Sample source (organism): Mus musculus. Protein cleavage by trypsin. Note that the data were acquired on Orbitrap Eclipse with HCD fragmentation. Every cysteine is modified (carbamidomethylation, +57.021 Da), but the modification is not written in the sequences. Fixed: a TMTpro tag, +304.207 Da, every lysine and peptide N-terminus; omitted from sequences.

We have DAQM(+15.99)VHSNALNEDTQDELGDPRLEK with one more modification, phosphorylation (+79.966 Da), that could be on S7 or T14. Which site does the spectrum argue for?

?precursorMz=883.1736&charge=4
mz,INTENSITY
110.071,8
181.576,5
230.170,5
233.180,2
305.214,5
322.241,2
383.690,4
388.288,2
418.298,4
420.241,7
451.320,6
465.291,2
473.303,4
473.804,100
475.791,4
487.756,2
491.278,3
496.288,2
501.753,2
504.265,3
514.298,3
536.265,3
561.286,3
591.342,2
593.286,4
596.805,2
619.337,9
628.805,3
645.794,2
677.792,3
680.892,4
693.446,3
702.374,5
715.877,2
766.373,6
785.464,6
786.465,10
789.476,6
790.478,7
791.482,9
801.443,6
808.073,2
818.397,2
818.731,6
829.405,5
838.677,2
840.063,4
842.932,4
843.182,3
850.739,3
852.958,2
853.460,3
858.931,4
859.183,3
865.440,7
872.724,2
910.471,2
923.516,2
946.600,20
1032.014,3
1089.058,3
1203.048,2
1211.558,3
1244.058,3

b9(2+) at 677.792, y12(2+) at 852.958 and y15(2+) at 1032.014: consistent with S7, not with T14. Site = S7; peptide = DAQM(+15.99)VHS(+79.97)NALNEDTQDELGDPRLEK.

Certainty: 0.99
Fragment annotation:
y1	451.320
y3	693.446
y5	946.600
y5(2+)	473.804
y9(2+)	680.892
y12(2+)	852.958
y13(2+)	910.471
y15(2+)	1032.014
b1	420.241
b2	491.278
b3	619.337
b4	766.373
b5	865.440
b6(2+)	501.753
b9(2+)	677.792
y5-NH3(2+)	465.291
b4-CH4SO	702.374
b5-CH4SO	801.443
b7-H3PO4(2+)	536.265
b8-H3PO4(2+)	593.286
b9-H3PO4(2+)	628.805
a3	591.342
PRLE internal	496.288
H immonium	110.071
cleaved tag	305.214
y12(2+)+i	853.460